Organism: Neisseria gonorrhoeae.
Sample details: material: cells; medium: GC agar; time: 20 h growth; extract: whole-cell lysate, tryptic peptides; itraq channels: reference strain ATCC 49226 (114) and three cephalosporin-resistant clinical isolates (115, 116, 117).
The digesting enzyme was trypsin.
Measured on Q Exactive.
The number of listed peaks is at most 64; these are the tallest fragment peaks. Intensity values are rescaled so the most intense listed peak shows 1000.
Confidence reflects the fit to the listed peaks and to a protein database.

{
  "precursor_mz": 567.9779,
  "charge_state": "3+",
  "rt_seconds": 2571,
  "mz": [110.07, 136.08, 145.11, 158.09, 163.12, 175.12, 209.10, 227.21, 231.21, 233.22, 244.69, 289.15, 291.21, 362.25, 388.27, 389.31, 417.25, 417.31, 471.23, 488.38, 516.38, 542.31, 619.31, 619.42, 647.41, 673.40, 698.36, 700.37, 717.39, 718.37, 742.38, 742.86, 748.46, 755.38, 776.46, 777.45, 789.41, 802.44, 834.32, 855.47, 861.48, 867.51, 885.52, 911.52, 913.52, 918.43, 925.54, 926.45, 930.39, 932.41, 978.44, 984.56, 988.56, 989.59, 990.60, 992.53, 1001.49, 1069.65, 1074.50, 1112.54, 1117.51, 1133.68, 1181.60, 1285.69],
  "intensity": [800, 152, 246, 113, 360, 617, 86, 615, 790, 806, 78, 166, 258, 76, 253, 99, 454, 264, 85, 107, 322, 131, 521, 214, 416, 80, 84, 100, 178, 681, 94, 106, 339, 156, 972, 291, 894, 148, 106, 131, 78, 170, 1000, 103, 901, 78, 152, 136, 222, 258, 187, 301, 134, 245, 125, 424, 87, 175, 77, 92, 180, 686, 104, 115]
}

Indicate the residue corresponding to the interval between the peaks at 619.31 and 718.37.
Observed difference: 99.06. Matching residue: valine (V). Residue mass: 99.07.

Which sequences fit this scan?
1. (+144.10)-K(+144.10)VMEHAVSDLER (very high, 99%)

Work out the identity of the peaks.
175.12 is y1; 417.25 is y3; 619.31 is y5; 718.37 is y6; 789.41 is y7; 417.31 is b1; 516.38 is b2; 647.41 is b3; 776.46 is b4; 913.52 is b5; 984.56 is b6; 542.31 is b7^2; 1285.69 is b9; 158.09 is y1-NH3; 700.37 is y6-H2O; 389.31 is a1; 488.38 is a2; 619.42 is a3; 748.46 is a4; 885.52 is a5; 209.10 is internal HA; 110.07 is imm. H; 145.11 is whole tag

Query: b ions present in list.
b1, b2, b3, b4, b5, b6, b7 and b9.